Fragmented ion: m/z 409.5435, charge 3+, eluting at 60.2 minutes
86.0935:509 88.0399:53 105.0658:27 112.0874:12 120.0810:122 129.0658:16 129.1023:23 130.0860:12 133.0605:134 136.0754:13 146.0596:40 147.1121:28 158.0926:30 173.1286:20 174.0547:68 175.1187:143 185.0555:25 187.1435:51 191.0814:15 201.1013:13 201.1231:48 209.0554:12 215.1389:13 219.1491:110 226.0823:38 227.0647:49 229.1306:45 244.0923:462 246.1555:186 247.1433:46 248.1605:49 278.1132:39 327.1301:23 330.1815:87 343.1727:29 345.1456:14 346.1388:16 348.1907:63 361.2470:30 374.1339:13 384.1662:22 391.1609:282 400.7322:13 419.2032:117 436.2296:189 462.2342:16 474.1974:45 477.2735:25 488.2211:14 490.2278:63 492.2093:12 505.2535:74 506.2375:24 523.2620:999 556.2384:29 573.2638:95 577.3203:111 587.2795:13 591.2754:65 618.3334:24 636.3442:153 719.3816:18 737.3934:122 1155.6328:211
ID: DQFVTISW[Trp->Kynurenin]AR
Certainty: 90%
Modified residues: oxidation to kynurenine on W8; Precursor mass error: -0.4 ppm; Cleavages seen: 8 of 9; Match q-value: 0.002; From protein: Argininosuccinate synthase (SMACR_05724, A0A8S9A3T6); Organism: Sordaria macrospora; Measured neutral mass: 1225.609 Da; Residues whose order the peaks leave open: D1-Q2
Ions assigned: 88.0399 a1 | 112.0874 imm(R-NH3) | 120.0810 imm(F) | 158.0926 y1-NH3 | 173.1286 internal VT-CO | 175.1187 y1 | 187.1435 internal TI-CO | 201.1231 internal VT | 215.1389 internal TI | 219.1491 internal FV-CO | 226.0823 b2-H2O | 227.0647 b2-NH3 | 229.1306 y2-NH3 | 244.0923 b2 | 246.1555 y2 | 247.1433 internal FV | 278.1132 internal SW[Trp->Kynurenin] | 330.1815 internal FVT-H2O | 348.1907 internal FVT | 374.1339 b3-NH3 | 391.1609 b3 | 419.2032 y3-NH3 | 436.2296 y3 | 462.2342 a4 | 490.2278 b4 | 505.2535 y4-H2O | 506.2375 y4-NH3 | 523.2620 y4 | 573.2638 b5-H2O | 591.2754 b5 | 618.3334 y5-H2O | 636.3442 y5 | 719.3816 y6-H2O | 737.3934 y6

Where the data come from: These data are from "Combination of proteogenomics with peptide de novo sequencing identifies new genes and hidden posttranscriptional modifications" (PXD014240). Biological source: Sordaria macrospora. Conditions of this sample: strain: R19027 (wild type); genotype: wild type; genome: PRJNA391581; material: mycelium; time: 7 days; medium: BMM liquid medium; method: trypsin digestion, pH 8. Cleaved with trypsin.